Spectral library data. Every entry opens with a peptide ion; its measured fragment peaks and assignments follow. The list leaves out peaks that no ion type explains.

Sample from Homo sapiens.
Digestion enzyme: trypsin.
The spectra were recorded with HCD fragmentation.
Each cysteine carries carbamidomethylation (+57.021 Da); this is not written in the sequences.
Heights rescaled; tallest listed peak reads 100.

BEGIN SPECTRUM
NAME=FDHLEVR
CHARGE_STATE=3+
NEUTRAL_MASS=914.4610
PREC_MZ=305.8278
"MZ","Relative","Ion"
"110.072","17.2","imm. H"
"112.087","1.3","imm. R-NH3"
"120.081","100.0","imm. F"
"158.092","4.1","y1-NH3"
"175.119","13.3","y1"
"225.098","10.0","DH-CO internal"
"243.133","1.5","LE internal"
"253.093","37.7","DH internal"
"257.161","2.4","y2-NH3"
"274.187","28.4","y2"
"318.184","1.2","y5-H2O++"
"327.189","13.0","y5++"
"366.177","5.3","DHL internal"
"375.698","10.8","y6-H2O++"
"382.150","1.4","b3-H2O"
"384.703","22.1","y6++"
"400.162","5.0","b3"
"403.229","17.6","y3"
"495.222","1.8","DHLE internal"
"516.314","47.5","y4"
END SPECTRUM
How sure: 95%
Runners-up: FDHIEVR 5%

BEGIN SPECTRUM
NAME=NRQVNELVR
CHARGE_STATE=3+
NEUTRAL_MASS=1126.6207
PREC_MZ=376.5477
"MZ","Relative","Ion"
"84.045","13.6","imm. E-H2O"
"86.097","100.0","imm. L/I"
"87.056","13.6","a1"
"101.071","5.7","imm. Q"
"102.055","10.8","imm. E"
"112.087","3.4","imm. R-NH3"
"158.092","3.8","y1-NH3"
"175.119","36.4","y1"
"254.124","5.3","b2-NH3"
"257.161","5.6","y2-NH3"
"271.151","13.9","b2"
"274.187","32.3","y2"
"371.215","5.7","a3"
"387.271","10.5","y3"
"399.209","21.1","b3"
"470.283","4.8","a4"
"498.277","3.9","b4"
"516.313","11.3","y4"
"612.320","3.8","b5"
"613.328","5.0","y5-NH3"
"630.354","9.1","y5"
END SPECTRUM
How sure: 99%